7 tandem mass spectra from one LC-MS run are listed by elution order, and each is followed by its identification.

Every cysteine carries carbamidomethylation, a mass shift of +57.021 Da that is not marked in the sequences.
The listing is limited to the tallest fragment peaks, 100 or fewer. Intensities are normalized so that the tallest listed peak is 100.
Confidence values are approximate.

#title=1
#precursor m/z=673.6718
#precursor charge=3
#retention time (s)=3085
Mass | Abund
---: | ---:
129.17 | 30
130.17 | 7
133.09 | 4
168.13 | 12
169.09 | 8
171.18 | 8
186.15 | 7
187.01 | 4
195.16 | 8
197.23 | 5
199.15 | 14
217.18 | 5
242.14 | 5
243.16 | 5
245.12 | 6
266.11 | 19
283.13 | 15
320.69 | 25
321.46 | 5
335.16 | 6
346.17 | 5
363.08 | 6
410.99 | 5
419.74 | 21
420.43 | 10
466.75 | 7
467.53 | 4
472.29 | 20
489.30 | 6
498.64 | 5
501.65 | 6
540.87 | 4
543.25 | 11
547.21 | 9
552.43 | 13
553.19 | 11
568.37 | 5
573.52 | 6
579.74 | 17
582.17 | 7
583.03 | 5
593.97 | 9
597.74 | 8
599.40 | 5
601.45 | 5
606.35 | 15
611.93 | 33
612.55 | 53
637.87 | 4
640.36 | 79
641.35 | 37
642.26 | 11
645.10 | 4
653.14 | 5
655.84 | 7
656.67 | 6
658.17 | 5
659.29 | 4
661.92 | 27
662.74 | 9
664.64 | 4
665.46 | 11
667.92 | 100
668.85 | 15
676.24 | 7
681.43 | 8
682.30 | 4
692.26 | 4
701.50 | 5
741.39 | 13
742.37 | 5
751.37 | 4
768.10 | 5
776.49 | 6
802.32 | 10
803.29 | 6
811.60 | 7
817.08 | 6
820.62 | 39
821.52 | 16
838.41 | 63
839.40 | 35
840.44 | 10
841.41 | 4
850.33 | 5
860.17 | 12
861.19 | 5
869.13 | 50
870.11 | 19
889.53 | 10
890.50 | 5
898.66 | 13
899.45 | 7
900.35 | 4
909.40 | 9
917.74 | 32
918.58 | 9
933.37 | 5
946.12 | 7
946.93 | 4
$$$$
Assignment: QGPPPSEKECAPTPAPVTR, 0.99
Identified fragments: 667.92 precursor-H2O^3; 640.36 y6; 838.41 y8; 869.13 y16^2; 820.62 y15^2; 641.35 y6 13C; 839.40 y8 13C; 611.93 y17^3; 917.74 y17^2; 320.69 y6^2; 419.74 y8^2; 472.29 y4; 266.11 b3-NH3; 579.74 y16^3; 283.13 b3; 741.39 y7; 168.13 b2-H2O; 543.25 y5; 676.24 b7-NH3; 946.12 y18^2; 186.15 b2; 742.37 y7 13C

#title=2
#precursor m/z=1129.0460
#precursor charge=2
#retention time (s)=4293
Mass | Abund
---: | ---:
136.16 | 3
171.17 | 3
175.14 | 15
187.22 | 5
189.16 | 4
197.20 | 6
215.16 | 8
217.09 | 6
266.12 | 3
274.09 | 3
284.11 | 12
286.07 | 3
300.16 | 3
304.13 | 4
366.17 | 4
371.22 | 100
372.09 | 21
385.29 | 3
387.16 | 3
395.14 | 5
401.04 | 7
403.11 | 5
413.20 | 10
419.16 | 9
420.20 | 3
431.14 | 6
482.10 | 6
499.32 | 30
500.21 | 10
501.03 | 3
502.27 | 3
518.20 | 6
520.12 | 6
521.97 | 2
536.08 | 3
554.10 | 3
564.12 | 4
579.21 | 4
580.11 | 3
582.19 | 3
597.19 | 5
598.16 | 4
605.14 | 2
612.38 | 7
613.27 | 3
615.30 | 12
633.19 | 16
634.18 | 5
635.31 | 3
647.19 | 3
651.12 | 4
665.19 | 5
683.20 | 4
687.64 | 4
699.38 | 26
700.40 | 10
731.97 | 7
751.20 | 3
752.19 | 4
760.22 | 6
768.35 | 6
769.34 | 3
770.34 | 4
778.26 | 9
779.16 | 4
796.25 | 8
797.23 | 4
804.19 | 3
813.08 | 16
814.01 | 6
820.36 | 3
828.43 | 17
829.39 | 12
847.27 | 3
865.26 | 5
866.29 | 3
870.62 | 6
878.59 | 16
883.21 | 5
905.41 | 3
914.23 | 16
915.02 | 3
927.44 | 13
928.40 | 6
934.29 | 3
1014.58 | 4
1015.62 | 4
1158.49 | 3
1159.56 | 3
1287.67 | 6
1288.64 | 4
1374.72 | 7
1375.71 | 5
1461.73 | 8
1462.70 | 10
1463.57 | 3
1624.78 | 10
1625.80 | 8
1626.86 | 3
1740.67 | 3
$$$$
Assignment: LTSESDYSSEGSSVESLKPVR, 0.99
Identified fragments: 371.22 y3; 499.32 y4; 699.38 y6; 372.09 y3 13C; 828.43 y7; 914.23 y17^2; 813.08 y15^2; 633.19 b6; 175.14 y1; 927.44 y8; 284.11 b3-H2O; 615.30 b6-H2O; 1624.78 y15; 413.20 b4-H2O; 700.40 y6 13C; 778.26 b7-H2O; 796.25 b7; 1625.80 y15 13C; 1461.73 y14; 215.16 b2; 1374.72 y13; 612.38 y5; 431.14 b4; 928.40 y8 13C; 197.20 b2-H2O; 518.20 b5; 768.35 a7; 1287.67 y12; 1375.71 y13 13C; 634.18 b6 13C; 403.11 a4; 865.26 b8-H2O; 187.22 a2; 883.21 b8; 1288.64 y12 13C; 1014.58 y9; 779.16 b7-H2O 13C; 797.23 b7 13C; 1740.67 b17-H2O; 613.27 y5 13C; 136.16 immonium Y

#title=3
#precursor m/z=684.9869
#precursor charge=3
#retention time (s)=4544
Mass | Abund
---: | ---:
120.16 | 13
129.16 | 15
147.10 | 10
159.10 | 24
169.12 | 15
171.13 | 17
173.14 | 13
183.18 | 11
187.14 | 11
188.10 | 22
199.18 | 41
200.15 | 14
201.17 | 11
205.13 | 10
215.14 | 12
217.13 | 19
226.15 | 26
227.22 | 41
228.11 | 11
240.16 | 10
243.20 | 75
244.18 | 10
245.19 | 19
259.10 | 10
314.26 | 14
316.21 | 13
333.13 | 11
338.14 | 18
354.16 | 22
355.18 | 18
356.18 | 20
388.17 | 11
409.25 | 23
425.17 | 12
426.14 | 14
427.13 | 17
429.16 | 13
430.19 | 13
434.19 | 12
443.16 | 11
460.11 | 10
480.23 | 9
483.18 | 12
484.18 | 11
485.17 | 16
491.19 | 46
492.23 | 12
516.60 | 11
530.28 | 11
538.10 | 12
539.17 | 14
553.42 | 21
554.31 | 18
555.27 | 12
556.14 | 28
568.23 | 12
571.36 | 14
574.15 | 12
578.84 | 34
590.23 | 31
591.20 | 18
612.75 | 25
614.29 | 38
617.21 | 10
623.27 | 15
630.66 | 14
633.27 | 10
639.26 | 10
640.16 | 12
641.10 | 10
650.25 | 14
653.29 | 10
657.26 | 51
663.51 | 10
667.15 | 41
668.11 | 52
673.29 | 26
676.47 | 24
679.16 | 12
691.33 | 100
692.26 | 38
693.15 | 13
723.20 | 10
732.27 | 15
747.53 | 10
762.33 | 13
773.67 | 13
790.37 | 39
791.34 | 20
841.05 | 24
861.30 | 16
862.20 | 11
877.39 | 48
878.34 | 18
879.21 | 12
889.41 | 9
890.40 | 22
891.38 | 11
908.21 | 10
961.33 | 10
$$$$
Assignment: ILSDTSDEEDASVTVGTGEK, 0.99
Identified fragments: 691.33 y7; 877.39 y9; 491.19 y5; 227.22 b2; 199.18 a2; 790.37 y8; 692.26 y7 13C; 590.23 y6; 553.42 b10^2; 791.34 y8 13C; 878.34 y9 13C; 861.30 b8; 732.27 b7 or b14^2; 762.33 y15^2; 429.16 b4; 492.23 y5 13C; 434.19 y4; 530.28 b5; 333.13 y3; 862.20 b8 13C; 147.10 y1; 617.21 b6; 259.10 y2-NH3; 889.41 b18^2

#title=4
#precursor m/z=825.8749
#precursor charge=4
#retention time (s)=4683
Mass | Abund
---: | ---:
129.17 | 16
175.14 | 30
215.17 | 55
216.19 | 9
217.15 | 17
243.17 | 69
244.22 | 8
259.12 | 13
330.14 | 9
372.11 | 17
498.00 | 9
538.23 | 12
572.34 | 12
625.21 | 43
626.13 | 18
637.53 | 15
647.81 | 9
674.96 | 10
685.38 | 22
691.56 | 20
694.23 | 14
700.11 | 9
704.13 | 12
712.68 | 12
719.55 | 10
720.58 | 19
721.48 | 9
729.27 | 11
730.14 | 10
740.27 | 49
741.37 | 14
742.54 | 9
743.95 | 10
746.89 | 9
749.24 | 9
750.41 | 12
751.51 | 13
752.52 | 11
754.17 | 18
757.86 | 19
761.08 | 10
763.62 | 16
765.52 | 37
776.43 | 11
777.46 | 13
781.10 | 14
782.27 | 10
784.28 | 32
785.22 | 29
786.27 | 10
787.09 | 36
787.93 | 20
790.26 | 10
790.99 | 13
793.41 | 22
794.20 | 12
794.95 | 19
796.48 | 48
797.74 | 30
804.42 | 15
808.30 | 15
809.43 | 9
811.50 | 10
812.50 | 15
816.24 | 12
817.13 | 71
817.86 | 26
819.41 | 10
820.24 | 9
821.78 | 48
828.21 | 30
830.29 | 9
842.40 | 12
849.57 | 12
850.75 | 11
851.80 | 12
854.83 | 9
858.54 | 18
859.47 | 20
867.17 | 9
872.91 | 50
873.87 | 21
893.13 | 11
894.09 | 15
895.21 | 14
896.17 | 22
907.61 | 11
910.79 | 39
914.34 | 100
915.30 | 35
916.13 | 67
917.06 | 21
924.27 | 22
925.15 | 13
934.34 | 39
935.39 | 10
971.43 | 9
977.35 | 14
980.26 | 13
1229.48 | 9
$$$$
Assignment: LEEEALHEYREDSNDKISEVSSDSFTDR, 0.99
Identified fragments: 914.34 y8; 243.17 b2; 916.13 b15^2; 215.17 a2; 872.91 y22^3; 740.27 y6; 796.48 b20^3; 625.21 y5; 934.34 y24^3; 910.79 y23^3; 915.30 y8 13C; 784.28 y20^3; 175.14 y1; 793.41 y14^2; 685.38 b6; 858.54 b14^2; 626.13 y5 13C; 372.11 b3; 804.42 b7-H2O; 894.09 y16^2; 741.37 y6 13C; 572.34 b5; 538.23 y4; 1229.48 y11

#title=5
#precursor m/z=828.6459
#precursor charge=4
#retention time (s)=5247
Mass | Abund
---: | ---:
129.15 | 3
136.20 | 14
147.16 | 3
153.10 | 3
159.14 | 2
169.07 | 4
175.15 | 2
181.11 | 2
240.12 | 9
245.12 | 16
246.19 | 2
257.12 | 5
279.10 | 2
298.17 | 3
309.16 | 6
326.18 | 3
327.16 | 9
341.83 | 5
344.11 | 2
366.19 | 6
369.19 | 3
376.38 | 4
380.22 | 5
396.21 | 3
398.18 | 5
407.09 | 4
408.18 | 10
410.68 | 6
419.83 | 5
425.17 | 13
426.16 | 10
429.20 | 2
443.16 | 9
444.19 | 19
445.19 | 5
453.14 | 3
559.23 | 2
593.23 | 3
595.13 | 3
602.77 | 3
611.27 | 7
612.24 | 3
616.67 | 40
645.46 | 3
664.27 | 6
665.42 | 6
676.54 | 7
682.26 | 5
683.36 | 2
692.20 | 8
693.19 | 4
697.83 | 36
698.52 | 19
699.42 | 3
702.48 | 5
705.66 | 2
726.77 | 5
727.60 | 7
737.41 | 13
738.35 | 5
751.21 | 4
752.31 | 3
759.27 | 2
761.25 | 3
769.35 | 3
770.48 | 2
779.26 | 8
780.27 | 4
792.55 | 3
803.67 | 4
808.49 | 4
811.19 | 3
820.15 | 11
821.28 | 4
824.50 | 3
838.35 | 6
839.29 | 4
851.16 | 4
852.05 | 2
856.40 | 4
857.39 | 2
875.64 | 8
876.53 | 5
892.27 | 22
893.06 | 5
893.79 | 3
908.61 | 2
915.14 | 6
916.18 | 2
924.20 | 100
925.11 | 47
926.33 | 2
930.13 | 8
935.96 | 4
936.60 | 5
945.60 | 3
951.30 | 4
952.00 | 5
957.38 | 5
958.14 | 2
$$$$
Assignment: QQSVPAASSYDSPM[Oxidation]PPSM[Oxidation]EDRAPLPPVPAEK, 0.99
Identified fragments: 924.20 y17^2; 616.67 y17^3; 697.83 y19^3; 444.19 y4; 136.20 immonium Y; 737.41 y7; 425.17 b4-H2O; 240.12 b2-NH3; 443.16 b4; 327.16 b3-NH3; 611.27 b6; 682.26 b7; 445.19 y4 13C; 257.12 b2; 738.35 y7 13C; 856.40 b9; 769.35 b8; 612.24 b6 13C; 147.16 y1; 683.36 b7 13C; 344.11 b3; 857.39 b9 13C

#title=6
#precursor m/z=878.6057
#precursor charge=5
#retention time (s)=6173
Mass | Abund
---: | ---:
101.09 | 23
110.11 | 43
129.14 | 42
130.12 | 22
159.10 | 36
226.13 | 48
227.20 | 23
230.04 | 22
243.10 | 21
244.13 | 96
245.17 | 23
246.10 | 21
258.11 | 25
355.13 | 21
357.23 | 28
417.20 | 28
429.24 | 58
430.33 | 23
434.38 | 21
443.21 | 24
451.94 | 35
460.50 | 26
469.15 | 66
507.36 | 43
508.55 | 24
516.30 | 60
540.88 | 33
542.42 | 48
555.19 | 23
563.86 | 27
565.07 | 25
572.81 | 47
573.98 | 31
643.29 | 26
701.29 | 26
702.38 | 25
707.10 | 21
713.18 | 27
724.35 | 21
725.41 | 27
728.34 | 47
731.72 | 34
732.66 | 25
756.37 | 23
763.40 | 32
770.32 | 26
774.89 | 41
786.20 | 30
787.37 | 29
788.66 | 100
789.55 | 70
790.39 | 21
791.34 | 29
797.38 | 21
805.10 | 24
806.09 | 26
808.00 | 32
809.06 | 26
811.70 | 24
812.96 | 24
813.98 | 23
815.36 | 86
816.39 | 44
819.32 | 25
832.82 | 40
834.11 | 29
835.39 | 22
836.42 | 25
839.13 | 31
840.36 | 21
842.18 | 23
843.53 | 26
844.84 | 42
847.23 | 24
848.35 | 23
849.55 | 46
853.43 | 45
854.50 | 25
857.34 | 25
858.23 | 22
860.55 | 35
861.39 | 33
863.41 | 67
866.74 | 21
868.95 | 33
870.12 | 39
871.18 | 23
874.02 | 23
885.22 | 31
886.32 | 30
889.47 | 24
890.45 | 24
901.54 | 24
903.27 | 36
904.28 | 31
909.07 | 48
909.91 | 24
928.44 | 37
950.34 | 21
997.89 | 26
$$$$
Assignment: ENSRPM[Oxidation]GDQIQEPESEHGSEPDFLHNPQMQISWLGQPK, 0.99
Identified fragments: 244.13 y2 or b2; 815.36 y7; 516.30 b9^2; 429.24 y4; 542.42 y5; 226.13 y2-H2O or b2-H2O; 572.81 b10^2; 728.34 y6; 849.55 y22^3; 816.39 y7 13C; 110.11 immonium H; 129.14 y1-H2O; 928.44 y8; 903.27 b8; 159.10 immonium W; 713.18 b6-H2O; 701.29 b12^2; 770.32 b7-H2O; 430.33 y4 13C; 797.38 y7-H2O; 355.13 y3-NH3

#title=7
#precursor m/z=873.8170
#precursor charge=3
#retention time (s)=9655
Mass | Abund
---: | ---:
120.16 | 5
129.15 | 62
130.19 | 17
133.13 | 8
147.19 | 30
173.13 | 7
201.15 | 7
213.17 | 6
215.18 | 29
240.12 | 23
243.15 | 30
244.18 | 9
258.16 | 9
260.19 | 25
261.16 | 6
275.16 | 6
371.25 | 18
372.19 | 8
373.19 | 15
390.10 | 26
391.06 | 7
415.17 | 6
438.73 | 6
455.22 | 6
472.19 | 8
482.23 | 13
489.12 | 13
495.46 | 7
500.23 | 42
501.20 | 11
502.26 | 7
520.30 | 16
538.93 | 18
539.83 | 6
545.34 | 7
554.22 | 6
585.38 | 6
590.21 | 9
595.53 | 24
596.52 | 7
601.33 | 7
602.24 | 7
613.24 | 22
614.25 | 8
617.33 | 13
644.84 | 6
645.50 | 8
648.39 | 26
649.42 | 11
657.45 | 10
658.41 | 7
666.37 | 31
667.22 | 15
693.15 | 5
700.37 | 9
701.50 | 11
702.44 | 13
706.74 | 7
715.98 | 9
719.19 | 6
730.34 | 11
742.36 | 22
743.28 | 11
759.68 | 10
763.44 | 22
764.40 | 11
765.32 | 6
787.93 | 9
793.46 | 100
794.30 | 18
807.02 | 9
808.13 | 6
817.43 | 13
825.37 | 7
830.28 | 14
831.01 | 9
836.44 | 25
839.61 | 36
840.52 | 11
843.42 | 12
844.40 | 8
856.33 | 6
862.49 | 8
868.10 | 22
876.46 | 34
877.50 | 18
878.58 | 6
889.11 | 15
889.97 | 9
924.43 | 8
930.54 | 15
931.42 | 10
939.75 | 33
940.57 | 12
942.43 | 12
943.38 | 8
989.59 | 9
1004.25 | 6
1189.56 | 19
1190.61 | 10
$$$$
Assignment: IEKELETVCNDVLSLLDKFLIK, 0.99
Identified fragments: 793.46 y20^3; 129.15 y1-H2O; 500.23 b4; 839.61 y14^2; 876.46 y7; 939.75 y16^2; 666.37 b11^2; 147.19 y1; 243.15 b2; 215.18 a2; 648.39 y5; 260.19 y2; 868.10 precursor-H2O^3; 613.24 b5; 742.36 b6; 763.44 y6; 1189.56 y10 or y20^2; 371.25 b3; 538.93 y9^2; 877.50 y7 13C; 520.30 y4; 889.11 y15^2; 373.19 y3; 482.23 b4-H2O; 702.44 y12^2; 942.43 b8; 843.42 b7; 501.20 b4 13C; 649.42 y5 13C; 764.40 y6 13C; 743.28 b6 13C; 657.45 b11-H2O^2; 759.68 y13^2; 807.02 b14-H2O^2; 715.98 b12^2; 989.59 y8; 614.25 b5 13C; 943.38 b8 13C; 844.40 b7 13C; 924.43 b8-H2O; 495.46 y8^2; 1004.25 y17^2; 644.84 y11^2; 438.73 y7^2; 120.16 immonium F

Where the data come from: The digesting enzyme was trypsin. Precursors were fragmented using HCD. Fragments were measured at unit resolution, so match them within 0.5 m/z.